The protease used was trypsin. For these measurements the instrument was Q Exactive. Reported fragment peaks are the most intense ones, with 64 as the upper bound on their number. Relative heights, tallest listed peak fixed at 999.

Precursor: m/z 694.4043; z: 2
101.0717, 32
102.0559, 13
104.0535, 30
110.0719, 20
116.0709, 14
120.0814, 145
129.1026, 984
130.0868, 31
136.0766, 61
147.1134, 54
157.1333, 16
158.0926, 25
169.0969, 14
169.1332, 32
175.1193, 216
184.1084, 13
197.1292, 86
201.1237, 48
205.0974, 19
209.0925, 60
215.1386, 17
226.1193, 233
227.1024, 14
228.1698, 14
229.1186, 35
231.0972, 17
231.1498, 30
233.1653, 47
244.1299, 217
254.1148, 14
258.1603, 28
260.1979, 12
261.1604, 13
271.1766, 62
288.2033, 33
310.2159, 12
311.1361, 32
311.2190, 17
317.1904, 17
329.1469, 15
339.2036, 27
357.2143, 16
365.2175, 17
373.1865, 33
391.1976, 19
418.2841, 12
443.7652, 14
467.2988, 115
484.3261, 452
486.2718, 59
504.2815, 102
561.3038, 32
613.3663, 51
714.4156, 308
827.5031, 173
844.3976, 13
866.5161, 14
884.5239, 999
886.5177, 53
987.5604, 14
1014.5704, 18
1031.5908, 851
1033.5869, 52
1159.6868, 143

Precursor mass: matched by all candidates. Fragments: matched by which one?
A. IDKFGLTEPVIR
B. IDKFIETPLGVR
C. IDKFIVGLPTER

The answer is A. Matching b and y ions: 13 for A, 7 for B and 8 for C.

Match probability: 0.99
Fragment ions:
175.12 → y1
288.20 → y2
484.33 → y4
613.37 → y5
714.42 → y6
827.50 → y7
884.52 → y8
1031.59 → y9
1159.69 → y10
229.12 → b2
357.21 → b3
504.28 → b4
561.30 → b5
158.09 → y1-NH3
271.18 → y2-NH3
467.30 → y4-NH3
866.52 → y8-H2O
1014.57 → y9-NH3
339.20 → b3-H2O
486.27 → b4-H2O
201.12 → a2
169.13 → internal PV-CO
197.13 → internal PV
205.10 → internal FG
209.09 → internal EP-H2O
215.14 → internal LT
227.10 → internal EP
231.10 → internal TE
244.13 → internal DK
310.22 → internal PVI
391.20 → internal DKF
102.06 → imm(E)
120.08 → imm(F)